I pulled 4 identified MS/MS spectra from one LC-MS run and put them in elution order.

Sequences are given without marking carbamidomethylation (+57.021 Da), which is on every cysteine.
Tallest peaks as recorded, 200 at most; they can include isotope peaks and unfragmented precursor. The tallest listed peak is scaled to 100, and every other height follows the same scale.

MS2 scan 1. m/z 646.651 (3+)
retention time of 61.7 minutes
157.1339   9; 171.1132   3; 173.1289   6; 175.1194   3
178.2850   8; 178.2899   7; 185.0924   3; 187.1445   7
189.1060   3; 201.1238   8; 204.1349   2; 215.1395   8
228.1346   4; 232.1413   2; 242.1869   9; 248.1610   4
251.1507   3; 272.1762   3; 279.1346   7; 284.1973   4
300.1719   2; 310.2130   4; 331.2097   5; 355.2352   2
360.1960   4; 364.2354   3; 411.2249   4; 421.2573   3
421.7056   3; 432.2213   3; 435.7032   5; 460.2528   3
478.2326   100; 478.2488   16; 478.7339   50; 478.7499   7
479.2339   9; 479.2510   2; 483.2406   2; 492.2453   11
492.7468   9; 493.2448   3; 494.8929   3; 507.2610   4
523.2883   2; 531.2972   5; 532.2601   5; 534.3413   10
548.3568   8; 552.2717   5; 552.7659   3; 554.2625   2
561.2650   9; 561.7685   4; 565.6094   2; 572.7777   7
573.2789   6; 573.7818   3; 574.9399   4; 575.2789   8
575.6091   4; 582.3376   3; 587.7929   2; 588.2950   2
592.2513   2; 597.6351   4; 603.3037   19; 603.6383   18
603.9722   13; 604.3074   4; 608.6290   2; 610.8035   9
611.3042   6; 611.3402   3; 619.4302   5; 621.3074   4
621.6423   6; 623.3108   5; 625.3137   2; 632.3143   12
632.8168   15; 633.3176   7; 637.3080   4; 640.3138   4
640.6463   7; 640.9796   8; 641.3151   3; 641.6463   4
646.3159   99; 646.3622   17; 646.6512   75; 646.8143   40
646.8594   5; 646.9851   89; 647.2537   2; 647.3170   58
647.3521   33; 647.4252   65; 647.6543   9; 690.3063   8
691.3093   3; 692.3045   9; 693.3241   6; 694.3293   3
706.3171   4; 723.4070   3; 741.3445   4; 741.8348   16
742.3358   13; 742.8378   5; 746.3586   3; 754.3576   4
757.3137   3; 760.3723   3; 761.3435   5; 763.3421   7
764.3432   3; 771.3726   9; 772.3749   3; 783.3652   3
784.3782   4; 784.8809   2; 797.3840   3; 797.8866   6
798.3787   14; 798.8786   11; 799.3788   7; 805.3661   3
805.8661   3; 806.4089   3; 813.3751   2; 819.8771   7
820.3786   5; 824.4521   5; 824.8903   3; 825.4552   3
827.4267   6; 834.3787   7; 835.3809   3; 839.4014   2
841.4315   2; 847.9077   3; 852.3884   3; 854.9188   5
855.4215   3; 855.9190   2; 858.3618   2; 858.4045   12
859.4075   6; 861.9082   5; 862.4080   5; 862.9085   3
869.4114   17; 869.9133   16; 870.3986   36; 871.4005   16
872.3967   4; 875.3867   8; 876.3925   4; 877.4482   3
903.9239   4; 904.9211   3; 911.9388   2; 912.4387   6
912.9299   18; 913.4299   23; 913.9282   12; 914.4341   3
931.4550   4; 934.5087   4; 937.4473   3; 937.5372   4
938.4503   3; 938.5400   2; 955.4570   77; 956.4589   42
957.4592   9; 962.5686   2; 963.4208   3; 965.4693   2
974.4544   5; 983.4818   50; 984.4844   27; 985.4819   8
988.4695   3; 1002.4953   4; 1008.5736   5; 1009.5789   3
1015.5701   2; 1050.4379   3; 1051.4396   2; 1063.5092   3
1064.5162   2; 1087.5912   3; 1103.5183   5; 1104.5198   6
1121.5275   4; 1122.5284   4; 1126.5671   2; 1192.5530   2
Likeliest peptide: ISVMGHGMGIPSCSIYTK (confidence 99%)
Elemental formula: C83H136N22O25S3; Calculated monoisotopic mass: 1936.9209 Da
Matched peaks: y8++ = 478.2326, precursor+++ M+1 = 646.9851, y8+ = 955.4570, precursor+++ = 646.6512, precursor+++ M+2 = 647.3170, y8++ M+1 = 478.7339, b10+ = 983.4818, y8+ M+1 = 956.4589, b9+ = 870.3986, b10+ M+1 = 984.4844, y17++ M+1 = 913.4299, y17++ = 912.9299, y16++ = 869.4114, b9+ M+1 = 871.4005, y16++ M+1 = 869.9133, y7+ = 858.4045, y17++ M+2 = 913.9282, b10++ = 492.2453, y6+ = 771.3726, y8+ M+2 = 957.4592, b10++ M+1 = 492.7468, y8++ M+2 = 479.2339, precursor+++ M+3 = 647.6543, precursor-H2O+++ M+1 = 640.9796, b2+ = 201.1238, b12-H2O++ = 575.2789, b10+ M+2 = 985.4819, y15++ = 819.8771, precursor-H2O+++ = 640.6463, a2+ = 173.1289, y7+ M+1 = 859.4075, b9++ = 435.7032, y15++ M+1 = 820.3786, b9+ M+2 = 872.3967, y14++ = 754.3576, y2+ = 248.1610, precursor-H2O+++ M+3 = 641.6463, y3+ = 411.2249, y17-H2O++ = 903.9239, precursor-H2O+++ M+2 = 641.3151, b10++ M+2 = 493.2448, y17++ M+3 = 914.4341, int GI = 171.1132, y8-H2O+ = 937.4473, y8-H2O+ M+1 = 938.4503, int PS = 185.0924, b9-H2O+ = 852.3884, y5+ = 611.3402, y6+ M+1 = 772.3749, b6+ = 625.3137, b10-H2O++ = 483.2406, b8+ = 813.3751, b10-H2O+ = 965.4693
Another precursor seems to contribute: NIKVDEAGFEAAMEEQR/3 at m/z 646.31, with y1+ = 175.1194, b2+ = 228.1346, y3+ = 432.2213, y4+ = 561.2650, y5+ = 692.3045, y6+ = 763.3421, b8+ = 827.4267, y7+ = 834.3787, y8+ = 963.4208

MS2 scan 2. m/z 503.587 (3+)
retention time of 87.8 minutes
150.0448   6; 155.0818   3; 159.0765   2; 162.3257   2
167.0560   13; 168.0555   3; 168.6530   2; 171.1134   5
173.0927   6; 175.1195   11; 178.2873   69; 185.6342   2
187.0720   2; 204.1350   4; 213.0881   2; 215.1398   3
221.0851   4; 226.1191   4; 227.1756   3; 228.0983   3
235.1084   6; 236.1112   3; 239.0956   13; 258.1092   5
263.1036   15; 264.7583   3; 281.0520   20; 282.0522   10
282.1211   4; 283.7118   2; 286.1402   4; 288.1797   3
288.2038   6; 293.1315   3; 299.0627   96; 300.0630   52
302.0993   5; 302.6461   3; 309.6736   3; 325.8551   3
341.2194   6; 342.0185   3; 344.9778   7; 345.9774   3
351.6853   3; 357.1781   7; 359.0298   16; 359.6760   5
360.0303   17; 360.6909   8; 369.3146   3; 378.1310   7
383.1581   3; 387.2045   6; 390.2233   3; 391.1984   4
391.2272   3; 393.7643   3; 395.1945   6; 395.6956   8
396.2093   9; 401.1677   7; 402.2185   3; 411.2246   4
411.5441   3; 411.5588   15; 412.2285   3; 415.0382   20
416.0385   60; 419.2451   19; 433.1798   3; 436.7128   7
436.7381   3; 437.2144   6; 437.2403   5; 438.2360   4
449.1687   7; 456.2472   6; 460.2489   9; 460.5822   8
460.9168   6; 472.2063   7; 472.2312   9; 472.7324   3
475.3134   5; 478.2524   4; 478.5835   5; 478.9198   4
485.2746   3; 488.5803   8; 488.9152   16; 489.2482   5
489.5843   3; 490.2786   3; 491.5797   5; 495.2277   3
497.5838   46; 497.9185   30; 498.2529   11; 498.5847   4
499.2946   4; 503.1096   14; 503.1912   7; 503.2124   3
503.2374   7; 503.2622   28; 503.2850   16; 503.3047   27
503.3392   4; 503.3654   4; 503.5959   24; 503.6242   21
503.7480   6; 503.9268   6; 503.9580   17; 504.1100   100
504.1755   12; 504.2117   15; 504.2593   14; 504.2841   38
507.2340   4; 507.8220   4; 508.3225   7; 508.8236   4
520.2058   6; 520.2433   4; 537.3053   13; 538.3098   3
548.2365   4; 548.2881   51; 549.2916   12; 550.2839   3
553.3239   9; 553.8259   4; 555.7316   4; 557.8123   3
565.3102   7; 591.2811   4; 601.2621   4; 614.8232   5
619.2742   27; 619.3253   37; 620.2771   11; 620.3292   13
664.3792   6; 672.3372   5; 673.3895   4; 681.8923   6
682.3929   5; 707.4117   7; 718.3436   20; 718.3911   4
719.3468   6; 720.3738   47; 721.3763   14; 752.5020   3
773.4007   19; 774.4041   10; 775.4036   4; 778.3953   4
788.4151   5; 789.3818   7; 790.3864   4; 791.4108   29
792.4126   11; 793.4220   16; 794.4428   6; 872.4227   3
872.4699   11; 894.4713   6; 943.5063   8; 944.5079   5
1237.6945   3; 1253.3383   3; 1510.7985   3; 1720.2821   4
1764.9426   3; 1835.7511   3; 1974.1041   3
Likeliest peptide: FDDAVAVATAEMLR (confidence 99%)
Elemental formula: C65H105N17O22S; Calculated monoisotopic mass: 1507.7341 Da
Matched peaks: y4+ = 548.2881, y6+ = 720.3738, precursor-H2O+++ = 497.5838, y5+ = 619.3253, precursor-H2O+++ M+1 = 497.9185, y7+ = 791.4108, b6+ = 619.2742, b7+ = 718.3436, y7-H2O+ = 773.4007, y3+ = 419.2451, b2+ = 263.1036, y6+ M+1 = 721.3763, y5+ M+1 = 620.3292, y4+ M+1 = 549.2916, y1+ = 175.1195, precursor-H2O+++ M+2 = 498.2529, y7+ M+1 = 792.4126, y8-H2O+ = 872.4699, b6+ M+1 = 620.2771, y7-H2O+ M+1 = 774.4041, y7++ = 396.2093, y6++ = 360.6909, y9-H2O+ = 943.5063, int DAVA = 357.1781, int DDAV = 401.1677, b4+ = 449.1687, b8+ = 789.3818, b3+ = 378.1310, int AVAV = 341.2194, y7-H2O++ = 387.2045, a2+ = 235.1084, y2+ = 288.2038, b7+ M+1 = 719.3468, y9-H2O+ M+1 = 944.5079, int DDA = 302.0993, y12-H2O++ = 614.8232, y13-H2O++ = 672.3372, b5+ = 548.2365, b6-H2O+ = 601.2621, a6+ = 591.2811, precursor-H2O+++ M+3 = 498.5847, y7-H2O+ M+2 = 775.4036, int DAV = 286.1402, a5+ = 520.2433, b8+ M+1 = 790.3864, y3-NH3+ = 402.2185, int TAEM = 433.1798, b9-H2O+ = 872.4227, y6-H2O++ = 351.6853, y8-H2O++ = 436.7381

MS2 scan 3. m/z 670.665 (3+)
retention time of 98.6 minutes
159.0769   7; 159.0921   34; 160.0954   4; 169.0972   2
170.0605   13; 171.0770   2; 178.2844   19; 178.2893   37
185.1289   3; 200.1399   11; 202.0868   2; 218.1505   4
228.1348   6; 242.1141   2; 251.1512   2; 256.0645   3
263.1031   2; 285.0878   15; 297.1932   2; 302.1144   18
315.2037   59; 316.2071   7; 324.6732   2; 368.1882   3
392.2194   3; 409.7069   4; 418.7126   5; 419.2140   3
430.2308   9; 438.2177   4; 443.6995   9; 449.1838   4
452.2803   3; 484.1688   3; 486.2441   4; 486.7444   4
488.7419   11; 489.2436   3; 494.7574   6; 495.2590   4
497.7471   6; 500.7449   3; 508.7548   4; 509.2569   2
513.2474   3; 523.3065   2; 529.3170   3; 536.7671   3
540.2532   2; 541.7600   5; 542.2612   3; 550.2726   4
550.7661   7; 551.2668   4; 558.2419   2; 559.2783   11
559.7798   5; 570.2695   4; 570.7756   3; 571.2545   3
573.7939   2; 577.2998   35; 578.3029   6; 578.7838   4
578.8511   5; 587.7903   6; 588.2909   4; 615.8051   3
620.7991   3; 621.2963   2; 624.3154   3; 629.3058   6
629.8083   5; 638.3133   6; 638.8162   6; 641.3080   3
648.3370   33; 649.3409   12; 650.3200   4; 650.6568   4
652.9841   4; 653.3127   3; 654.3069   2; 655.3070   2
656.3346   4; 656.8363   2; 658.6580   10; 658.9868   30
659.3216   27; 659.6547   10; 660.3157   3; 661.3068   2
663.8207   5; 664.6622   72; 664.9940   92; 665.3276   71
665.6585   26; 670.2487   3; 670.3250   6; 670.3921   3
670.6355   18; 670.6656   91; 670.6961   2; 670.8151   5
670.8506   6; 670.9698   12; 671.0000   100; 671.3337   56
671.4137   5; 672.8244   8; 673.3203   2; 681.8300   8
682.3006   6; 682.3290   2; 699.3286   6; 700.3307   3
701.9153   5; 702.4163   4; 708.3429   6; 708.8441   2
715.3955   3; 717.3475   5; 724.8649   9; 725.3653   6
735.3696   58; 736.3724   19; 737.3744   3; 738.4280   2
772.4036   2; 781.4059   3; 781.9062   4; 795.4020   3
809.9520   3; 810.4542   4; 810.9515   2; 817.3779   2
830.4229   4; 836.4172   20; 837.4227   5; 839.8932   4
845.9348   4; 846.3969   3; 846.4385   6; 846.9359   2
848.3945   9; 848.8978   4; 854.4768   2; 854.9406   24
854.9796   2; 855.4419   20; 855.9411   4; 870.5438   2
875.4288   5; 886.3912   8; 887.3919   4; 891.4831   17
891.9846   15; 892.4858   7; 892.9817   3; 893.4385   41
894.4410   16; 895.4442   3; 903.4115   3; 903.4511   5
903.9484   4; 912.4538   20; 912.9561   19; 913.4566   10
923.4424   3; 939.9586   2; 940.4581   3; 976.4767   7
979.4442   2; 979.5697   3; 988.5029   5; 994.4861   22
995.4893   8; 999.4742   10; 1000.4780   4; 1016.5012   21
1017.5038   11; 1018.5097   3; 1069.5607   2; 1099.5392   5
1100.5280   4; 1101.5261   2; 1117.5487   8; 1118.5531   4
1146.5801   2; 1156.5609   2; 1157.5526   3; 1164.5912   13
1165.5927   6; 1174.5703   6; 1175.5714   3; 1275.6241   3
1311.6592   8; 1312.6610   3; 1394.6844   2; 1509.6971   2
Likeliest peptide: WDFLHFGLTGTSAFDPAK (confidence 99%)
Elemental formula: C96H132N22O26; Calculated monoisotopic mass: 2008.9683 Da
Matched peaks: precursor-H2O+++ M+1 = 664.9940, precursor+++ = 670.6656, precursor-H2O+++ = 664.6622, precursor-H2O+++ M+2 = 665.3276, y3+ = 315.2037, y7+ = 735.3696, a5+ = 671.3337, y9+ = 893.4385, y5+ = 577.2998, imm(W) = 159.0921, y6+ = 648.3370, precursor-H2O+++ M+3 = 665.6585, y16++ = 854.9406, y10+ = 994.4861, b8+ = 1016.5012, y17++ = 912.4538, y8+ = 836.4172, y16++ M+1 = 855.4419, y17++ M+1 = 912.9561, y7+ M+1 = 736.3724, b2+ = 302.1144, y9+ M+1 = 894.4410, y12+ = 1164.5912, y6+ M+1 = 649.3409, y10-H2O++ = 488.7419, y2-H2O+ = 200.1399, b9++ = 559.2783, b8+ M+1 = 1017.5038, y17++ M+2 = 913.4566, b15++ = 848.3945, y4+ = 430.2308, y14++ = 724.8649, b9+ = 1117.5487, y13+ = 1311.6592, b12++ = 681.8300, y10+ M+1 = 995.4893, b12-H2O++ = 672.8244, int TG = 159.0769, y10-H2O+ = 976.4767, y3+ M+1 = 316.2071, b13-H2O++ = 708.3429, y14++ M+1 = 725.3653, b10+ = 1174.5703, y12+ M+1 = 1165.5927, b11-H2O++ = 629.3058, b10++ = 587.7903, b11++ M+1 = 638.8162, y10++ = 497.7471, b11++ = 638.3133, y5+ M+1 = 578.3029, y16-H2O++ M+1 = 846.4385, b5+ = 699.3286, b9-H2O+ = 1099.5392, y9-H2O+ = 875.4288, a8+ = 988.5029, y8+ M+1 = 837.4227, b9++ M+1 = 559.7798, b11-H2O++ M+1 = 629.8083, y8++ = 418.7126, b13++ = 717.3475, y17-H2O++ = 903.4511, y17-H2O++ M+1 = 903.9484, y9-H2O++ = 438.2177, y15++ M+1 = 781.9062, b10-H2O++ = 578.7838, b8++ = 508.7548, b9-H2O++ = 550.2726, y16++ M+2 = 855.9411, b9+ M+1 = 1118.5531, y2+ = 218.1505, b10++ M+1 = 588.2909, y8-H2O++ = 409.7069, b15++ M+1 = 848.8978, b3+ = 449.1838, y16-H2O++ = 845.9348, y13++ = 656.3346, imm(W) M+1 = 160.0954, int DFLH = 513.2474, b11+ = 1275.6241, y7+ M+2 = 737.3744, y10-H2O++ M+1 = 489.2436, y9+ M+2 = 895.4442, b7+ = 903.4115, y7++ = 368.1882, b10+ M+1 = 1175.5714, b5+ M+1 = 700.3307, b6+ = 846.3969, y8++ M+1 = 419.2140, y15++ = 781.4059, b17-H2O++ = 923.4424, b8+ M+2 = 1018.5097, y13+ M+1 = 1312.6610, b12++ M+1 = 682.3290, b13-H2O++ M+1 = 708.8441, y16-H2O++ M+2 = 846.9359, y15-H2O++ = 772.4036, b10-H2O+ = 1156.5609, y13++ M+1 = 656.8363, y6++ = 324.6732, y12-H2O++ = 573.7939, y12-H2O+ = 1146.5801, int LH = 251.1512, b12-H2O++ M+1 = 673.3203, int PA = 169.0972, y3-H2O+ = 297.1932, int DF = 263.1031, b8++ M+1 = 509.2569

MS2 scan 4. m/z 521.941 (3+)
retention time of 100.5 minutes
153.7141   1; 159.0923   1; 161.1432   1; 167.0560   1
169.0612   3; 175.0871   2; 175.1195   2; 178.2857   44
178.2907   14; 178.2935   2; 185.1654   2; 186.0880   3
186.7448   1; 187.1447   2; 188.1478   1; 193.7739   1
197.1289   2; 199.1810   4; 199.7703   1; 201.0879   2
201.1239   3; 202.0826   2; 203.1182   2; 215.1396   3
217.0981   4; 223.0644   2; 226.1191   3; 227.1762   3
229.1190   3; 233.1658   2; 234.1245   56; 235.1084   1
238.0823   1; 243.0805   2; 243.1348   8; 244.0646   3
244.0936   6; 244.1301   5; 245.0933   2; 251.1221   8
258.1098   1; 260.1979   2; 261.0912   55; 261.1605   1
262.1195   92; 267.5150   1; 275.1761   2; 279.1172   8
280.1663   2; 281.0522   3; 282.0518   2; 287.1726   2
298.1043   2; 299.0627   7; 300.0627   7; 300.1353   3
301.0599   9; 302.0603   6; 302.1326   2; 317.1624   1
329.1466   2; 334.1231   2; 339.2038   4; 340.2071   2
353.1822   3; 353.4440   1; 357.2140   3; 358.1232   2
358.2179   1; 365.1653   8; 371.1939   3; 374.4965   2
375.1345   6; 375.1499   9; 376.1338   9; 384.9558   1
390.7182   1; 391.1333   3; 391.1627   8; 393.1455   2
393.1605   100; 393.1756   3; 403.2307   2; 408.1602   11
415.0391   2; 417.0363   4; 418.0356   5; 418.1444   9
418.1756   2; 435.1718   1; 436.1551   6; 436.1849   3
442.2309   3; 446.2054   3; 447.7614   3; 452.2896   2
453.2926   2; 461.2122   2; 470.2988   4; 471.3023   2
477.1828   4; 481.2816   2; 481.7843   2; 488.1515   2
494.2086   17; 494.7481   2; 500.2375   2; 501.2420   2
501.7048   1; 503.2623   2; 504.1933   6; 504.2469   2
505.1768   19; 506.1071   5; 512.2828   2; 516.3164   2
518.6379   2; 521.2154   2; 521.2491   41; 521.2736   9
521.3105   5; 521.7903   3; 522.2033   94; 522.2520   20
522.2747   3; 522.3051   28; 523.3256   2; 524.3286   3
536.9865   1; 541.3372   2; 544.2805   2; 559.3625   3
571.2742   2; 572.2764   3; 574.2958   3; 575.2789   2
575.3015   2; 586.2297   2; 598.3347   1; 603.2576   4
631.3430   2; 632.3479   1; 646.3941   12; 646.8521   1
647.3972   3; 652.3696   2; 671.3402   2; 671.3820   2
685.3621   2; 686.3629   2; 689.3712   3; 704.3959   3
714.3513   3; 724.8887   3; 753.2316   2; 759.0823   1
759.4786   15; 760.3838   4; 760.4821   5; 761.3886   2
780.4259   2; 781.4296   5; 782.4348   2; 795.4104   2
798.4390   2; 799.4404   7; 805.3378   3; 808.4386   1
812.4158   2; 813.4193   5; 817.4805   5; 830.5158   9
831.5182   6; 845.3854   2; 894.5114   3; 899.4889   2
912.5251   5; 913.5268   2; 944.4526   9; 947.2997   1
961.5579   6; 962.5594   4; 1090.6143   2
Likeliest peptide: GQSMAQMALSWLLK (confidence 90%)
Elemental formula: C69H114N18O19S2; Calculated monoisotopic mass: 1562.7949 Da
Matched peaks: y6+ = 759.4786, y5+ = 646.3941, y7+ = 830.5158, y8+ = 961.5579, y7+ M+1 = 831.5182, y6+ M+1 = 760.4821, b6+ = 603.2576, y8+ M+1 = 962.5594, y4+ = 559.3625, y5+ M+1 = 647.3972, b2-NH3+ = 169.0612, b2+ = 186.0880, b8+ = 805.3378, y8++ = 481.2816, y3++ = 187.1447, b6-NH3+ = 586.2297, y2+ = 260.1979, y8++ M+1 = 481.7843, imm(W) = 159.0923

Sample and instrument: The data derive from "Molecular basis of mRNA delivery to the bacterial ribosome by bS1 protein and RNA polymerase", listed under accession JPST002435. Material from Escherichia coli was analysed. Conditions of this sample: fraction: peptide SEC fraction 10. Peptides were produced with trypsin as the protease. Instrument: Orbitrap Fusion Lumos, HCD.